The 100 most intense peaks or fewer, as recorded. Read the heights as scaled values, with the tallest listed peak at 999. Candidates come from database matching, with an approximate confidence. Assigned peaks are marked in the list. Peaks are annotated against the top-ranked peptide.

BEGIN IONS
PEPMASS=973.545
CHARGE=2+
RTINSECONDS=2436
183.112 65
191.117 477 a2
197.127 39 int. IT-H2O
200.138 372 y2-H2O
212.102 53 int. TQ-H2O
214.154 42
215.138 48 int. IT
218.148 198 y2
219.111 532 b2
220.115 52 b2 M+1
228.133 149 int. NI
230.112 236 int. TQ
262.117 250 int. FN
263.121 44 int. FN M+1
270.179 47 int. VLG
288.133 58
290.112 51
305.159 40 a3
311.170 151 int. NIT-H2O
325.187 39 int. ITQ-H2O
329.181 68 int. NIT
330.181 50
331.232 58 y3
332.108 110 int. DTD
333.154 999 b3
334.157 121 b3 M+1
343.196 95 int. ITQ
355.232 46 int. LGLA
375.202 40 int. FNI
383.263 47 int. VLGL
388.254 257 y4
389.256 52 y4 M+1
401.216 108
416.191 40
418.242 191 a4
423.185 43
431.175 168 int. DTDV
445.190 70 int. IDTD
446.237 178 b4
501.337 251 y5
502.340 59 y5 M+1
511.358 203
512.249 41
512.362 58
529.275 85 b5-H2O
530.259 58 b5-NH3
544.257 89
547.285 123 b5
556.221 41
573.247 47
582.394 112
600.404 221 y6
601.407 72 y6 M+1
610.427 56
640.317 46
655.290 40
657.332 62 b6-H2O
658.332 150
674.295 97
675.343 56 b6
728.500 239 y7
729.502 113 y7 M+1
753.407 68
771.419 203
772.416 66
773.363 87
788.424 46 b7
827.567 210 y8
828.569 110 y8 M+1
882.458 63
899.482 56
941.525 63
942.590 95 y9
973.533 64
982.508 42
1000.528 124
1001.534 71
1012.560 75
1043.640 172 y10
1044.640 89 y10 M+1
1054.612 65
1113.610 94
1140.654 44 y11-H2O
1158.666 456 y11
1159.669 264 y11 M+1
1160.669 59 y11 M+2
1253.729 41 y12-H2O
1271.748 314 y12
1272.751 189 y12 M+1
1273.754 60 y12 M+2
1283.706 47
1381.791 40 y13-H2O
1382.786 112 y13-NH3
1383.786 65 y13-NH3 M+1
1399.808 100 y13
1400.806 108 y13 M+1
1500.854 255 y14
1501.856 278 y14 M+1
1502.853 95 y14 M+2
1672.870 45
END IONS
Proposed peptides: {"AFNITQIDTDVKVLGLAK": "99%"}
Monoisotopic mass: 1945.0884 Da
Protein match: Electron transfer flavoprotein, alpha subunit (Fjoh_1473, A5FJW0)
Location: 137-154
Protein's organism: Flavobacterium johnsoniae
Neutral mass: 1945.075 Da
Order taken from the database: A1-F2, A17-K18

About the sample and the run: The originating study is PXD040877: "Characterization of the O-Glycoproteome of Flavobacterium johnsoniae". Source species: Flavobacterium johnsoniae UW101. Conditions of this sample: strain: UW101; material: soluble fraction; extract: SDS-PAGE gel bands, trypsin digest. Digested with trypsin. Analysis was carried out on Orbitrap Fusion Lumos.